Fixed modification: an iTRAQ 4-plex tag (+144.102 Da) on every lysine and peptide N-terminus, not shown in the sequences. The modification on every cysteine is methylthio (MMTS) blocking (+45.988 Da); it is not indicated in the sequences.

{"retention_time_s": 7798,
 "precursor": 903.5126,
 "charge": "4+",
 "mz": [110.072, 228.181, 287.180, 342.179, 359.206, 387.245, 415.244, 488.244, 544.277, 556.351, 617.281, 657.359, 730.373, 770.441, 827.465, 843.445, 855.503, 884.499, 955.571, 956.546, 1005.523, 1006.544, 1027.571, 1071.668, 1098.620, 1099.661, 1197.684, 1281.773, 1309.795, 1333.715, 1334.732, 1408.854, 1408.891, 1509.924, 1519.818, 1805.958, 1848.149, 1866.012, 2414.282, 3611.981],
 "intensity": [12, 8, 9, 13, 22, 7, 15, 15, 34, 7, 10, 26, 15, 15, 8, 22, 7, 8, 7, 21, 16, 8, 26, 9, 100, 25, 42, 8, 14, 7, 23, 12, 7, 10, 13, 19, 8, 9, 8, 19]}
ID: AAQELLGKPLVTAQTGPQGQHVAALLIEEPSR
ID confidence: 0.99
Modifications: only the fixed ones
Molecular formula: C154[13C]6H268N44[15N]2O48
Mass error: +3.5 ppm
Share of listed intensity explained: 78%
Bond coverage: 21 of 31
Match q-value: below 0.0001
From protein: Succinate--CoA ligase [ADP-forming] subunit beta (sucC, B5EMG2)
Position in protein: 72-103
Taxon: Acidithiobacillus ferrooxidans
Order not shown by the fragments: A1-A2, P9-L10, A13-Q18, G19-Q20, P30-R32
Annotated peaks:
  110.07 immonium H
  287.18 b2
  342.18 y3-NH3
  359.21 y3
  387.25 a3
  415.24 b3
  488.24 y4
  544.28 b4
  617.28 y5
  657.36 b5
  730.37 y6
  770.44 b6
  827.47 b7
  843.45 y7
  956.55 y8
  1027.57 y9
  1071.67 a8
  1098.62 y10
  1099.66 b8
  1197.68 y11
  1309.80 b10
  1334.73 y12
  1408.89 b11
  1509.92 b12
  1519.82 y14
  2414.28 b21

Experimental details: The sample originates from Acidithiobacillus ferrooxidans ATCC 53993. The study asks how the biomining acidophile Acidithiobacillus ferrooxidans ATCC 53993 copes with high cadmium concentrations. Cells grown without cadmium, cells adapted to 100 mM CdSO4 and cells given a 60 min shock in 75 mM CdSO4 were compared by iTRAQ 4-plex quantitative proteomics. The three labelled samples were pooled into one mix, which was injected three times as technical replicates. Recorded for this sample: strain: ATCC 53993; material: cells; itraq mix: control (114), adapted to 100 mM CdSO4 (115), 60 min shock in 75 mM CdSO4 (116). The proteins underwent trypsin digestion. Measured on TripleTOF 5600.